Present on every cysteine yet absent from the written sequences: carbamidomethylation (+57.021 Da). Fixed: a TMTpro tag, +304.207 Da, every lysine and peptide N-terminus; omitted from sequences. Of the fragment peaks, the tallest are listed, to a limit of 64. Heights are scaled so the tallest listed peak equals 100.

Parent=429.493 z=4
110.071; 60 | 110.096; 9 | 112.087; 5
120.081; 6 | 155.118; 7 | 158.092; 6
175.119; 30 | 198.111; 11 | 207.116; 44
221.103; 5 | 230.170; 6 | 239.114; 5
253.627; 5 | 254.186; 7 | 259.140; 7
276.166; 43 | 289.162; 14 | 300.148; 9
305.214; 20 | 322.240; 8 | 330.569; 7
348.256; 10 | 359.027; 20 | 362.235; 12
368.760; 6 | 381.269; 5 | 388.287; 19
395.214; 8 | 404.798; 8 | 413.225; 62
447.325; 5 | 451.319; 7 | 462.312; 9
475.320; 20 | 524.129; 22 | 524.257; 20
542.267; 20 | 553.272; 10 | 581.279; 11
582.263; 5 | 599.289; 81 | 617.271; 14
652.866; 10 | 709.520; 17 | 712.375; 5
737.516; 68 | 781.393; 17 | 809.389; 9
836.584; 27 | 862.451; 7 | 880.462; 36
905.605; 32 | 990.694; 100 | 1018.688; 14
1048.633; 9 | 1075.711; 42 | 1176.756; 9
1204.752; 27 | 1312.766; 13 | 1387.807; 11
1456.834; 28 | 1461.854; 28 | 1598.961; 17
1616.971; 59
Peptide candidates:
1) KVS[Phospho]LGEHTR (99%)
Molecular formula: C59[13C]14H126N17[15N]4O23P
Intensity explained: 58%
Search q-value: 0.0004
Protein match: Rho GTPase-activating protein 20 (Arhgap20, Q6REY9)
Protein positions: 667-675
Measured neutral mass: 1713.943 Da
Labelled peaks:
  110.071 imm H
  112.087 imm R-NH3
  158.092 y1-NH3
  175.119 y1
  198.111 y3-H2O^2
  207.116 y3^2
  221.103 internal HT-H2O
  239.114 internal HT
  259.140 y2-NH3
  276.166 y2
  300.148 y5^2
  305.214 whole tag
  395.214 y3-H2O
  413.225 y3
  524.257 y4-H2O
  542.267 y4
  581.279 y5-H2O
  582.263 y5-NH3
  599.289 y5
  709.520 a1
  712.375 y6
  737.516 b1
  781.393 y7-H3PO4
  836.584 b2
  880.462 y8-H3PO4
  905.605 b3-H3PO4
  1018.688 b4-H3PO4
  1075.711 b5-H3PO4
  1204.752 b6-H3PO4

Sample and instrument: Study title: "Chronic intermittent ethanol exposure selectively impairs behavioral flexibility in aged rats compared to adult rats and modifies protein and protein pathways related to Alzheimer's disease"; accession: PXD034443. Sample source (organism): Rattus norvegicus. The sample: material: hippocampus; time: aged (70 weeks old at start); extract: phosphopeptide enrichment; tmt mix: ethanol gavage and water gavage rats; fraction: 4. Protein digestion was performed with trypsin. Acquired on Q Exactive HF.